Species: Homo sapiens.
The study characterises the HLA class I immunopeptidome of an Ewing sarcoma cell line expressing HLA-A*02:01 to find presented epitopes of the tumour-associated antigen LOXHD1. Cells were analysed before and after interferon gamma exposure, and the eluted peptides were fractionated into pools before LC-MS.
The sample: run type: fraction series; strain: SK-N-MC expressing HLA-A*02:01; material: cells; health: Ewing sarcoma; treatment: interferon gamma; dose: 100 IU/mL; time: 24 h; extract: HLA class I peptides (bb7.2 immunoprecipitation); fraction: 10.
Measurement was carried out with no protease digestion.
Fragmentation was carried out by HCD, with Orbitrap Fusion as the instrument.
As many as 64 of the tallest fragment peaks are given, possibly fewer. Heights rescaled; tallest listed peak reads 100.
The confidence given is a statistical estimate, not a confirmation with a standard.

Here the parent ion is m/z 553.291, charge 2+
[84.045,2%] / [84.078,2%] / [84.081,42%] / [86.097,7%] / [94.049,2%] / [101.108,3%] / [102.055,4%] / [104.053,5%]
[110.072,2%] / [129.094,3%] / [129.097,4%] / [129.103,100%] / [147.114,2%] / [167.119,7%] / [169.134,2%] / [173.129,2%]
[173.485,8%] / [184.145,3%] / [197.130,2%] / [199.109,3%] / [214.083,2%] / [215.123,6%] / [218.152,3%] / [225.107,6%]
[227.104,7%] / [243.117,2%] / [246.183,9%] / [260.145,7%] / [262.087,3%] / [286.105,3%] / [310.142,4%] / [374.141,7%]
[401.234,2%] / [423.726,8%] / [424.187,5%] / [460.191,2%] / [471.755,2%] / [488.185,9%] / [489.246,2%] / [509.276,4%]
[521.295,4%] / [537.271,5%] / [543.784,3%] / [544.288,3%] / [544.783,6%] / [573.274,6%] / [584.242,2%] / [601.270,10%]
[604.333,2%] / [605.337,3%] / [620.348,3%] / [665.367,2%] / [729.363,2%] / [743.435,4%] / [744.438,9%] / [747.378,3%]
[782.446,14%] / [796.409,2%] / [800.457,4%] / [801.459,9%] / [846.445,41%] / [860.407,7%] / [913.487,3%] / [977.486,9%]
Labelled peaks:
246.183,y2
620.348,y5
846.445,y7
423.726,y7^2
977.486,y8
489.246,y8^2
260.145,b2
860.407,b7
782.446,y7-64
913.487,y8-64
243.117,b2-17
796.409,b7-64
101.108,a1
521.295,p-64^2
544.288,p-18^2
544.783,p-17^2
374.141,int PEM[Oxidation]
488.185,int PEM[Oxidation]N
601.270,int PEM[Oxidation]NI
729.363,int PEM[Oxidation]NIK
84.045,imm. E-18
84.081,imm. K-17
86.097,imm. L/I
102.055,imm. E
104.053,imm. M
Sequences that fit: {"KMPEM[Oxidation]NIKV": "99%"}
Monoisotopic mass: 1104.5671 Da
Bond coverage: 4 of 8
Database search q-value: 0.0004
Protein match: Neuroblast differentiation-associated protein AHNAK (AHNAK, Q09666)
Location: 807-815
Organism: Homo sapiens
Observed mass: 1104.567 Da
Stretches of unproven order: P3-E4, M5-I7, K8-V9